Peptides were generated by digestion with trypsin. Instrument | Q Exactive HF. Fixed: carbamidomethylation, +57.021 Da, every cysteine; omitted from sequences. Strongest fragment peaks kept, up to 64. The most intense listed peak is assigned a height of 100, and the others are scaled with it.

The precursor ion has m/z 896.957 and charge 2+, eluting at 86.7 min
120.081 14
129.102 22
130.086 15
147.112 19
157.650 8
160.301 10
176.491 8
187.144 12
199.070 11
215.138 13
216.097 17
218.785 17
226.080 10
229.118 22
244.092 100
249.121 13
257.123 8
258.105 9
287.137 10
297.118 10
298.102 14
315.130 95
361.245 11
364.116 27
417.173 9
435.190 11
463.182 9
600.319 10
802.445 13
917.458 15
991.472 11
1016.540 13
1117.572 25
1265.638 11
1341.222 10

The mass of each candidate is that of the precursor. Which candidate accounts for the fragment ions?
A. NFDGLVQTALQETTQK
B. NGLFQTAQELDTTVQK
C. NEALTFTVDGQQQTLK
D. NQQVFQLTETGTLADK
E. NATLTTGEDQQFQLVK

Option C. b and y ions that find a matching peak: 1 for A, 1 for B, 9 for C, 1 for D and 2 for E.

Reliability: 0.99
Identified fragments:
- y1+, 147.11
- y3+, 361.25
- y7+, 802.45
- y8+, 917.46
- y9+, 1016.54
- y10+, 1117.57
- b2+, 244.09
- b3+, 315.13
- b9+, 991.47
- y1-H2O+, 129.10
- y1-NH3+, 130.09
- b2-H2O+, 226.08
- b3-H2O+, 297.12
- b3-NH3+, 298.10
- a2+, 216.10
- a3+, 287.14
- internal-LT-CO, 187.14
- internal-LT, 215.14
- internal-TF, 249.12
- internal-QQ, 257.12
- immonium F, 120.08